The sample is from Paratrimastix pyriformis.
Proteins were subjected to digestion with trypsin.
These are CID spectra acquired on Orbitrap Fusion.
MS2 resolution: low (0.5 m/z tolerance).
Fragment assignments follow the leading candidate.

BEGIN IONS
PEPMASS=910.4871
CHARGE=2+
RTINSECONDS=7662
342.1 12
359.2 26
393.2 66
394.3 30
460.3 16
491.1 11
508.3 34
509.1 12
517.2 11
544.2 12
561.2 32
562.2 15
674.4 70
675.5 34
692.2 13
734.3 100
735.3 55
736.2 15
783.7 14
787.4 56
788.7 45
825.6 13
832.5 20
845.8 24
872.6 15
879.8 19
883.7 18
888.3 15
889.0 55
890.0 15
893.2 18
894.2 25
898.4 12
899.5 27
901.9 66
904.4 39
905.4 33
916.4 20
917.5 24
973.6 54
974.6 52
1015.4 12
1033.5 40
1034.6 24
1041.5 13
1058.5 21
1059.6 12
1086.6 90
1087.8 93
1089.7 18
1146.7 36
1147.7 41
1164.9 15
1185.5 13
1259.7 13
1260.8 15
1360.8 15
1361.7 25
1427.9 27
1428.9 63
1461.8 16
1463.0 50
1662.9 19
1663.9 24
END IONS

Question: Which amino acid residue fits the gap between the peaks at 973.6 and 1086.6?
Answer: Difference 113.0, in line with leucine or isoleucine (L/I) (residue mass 113.1).

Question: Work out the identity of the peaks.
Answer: 734.3 is y6; 1086.6 is b8; 674.4 is b4; 901.9 is precursor-H2O++; 393.2 is y3; 787.4 is b5; 735.3 is y6 iso1; 973.6 is b7; 1033.5 is y9; 904.4 is y8; 1146.7 is y10; 675.5 is b4 iso1; 508.3 is y4; 561.2 is b3; 1427.9 is b11; 359.2 is b1; 1034.6 is y9 iso1; 916.4 is b6; 460.3 is b2; 1461.8 is y13; 562.2 is b3 iso1; 1360.8 is y12; 1259.7 is y11; 898.4 is b6-H2O; 517.2 is y9++

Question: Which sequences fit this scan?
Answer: [TMT6plex]-ETTLLEGIPEDAFR [very high]

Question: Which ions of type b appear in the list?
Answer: b1, b2, b3, b4, b5, b6, b7, b8 and b11.

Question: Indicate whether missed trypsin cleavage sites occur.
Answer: Missed cleavages: none.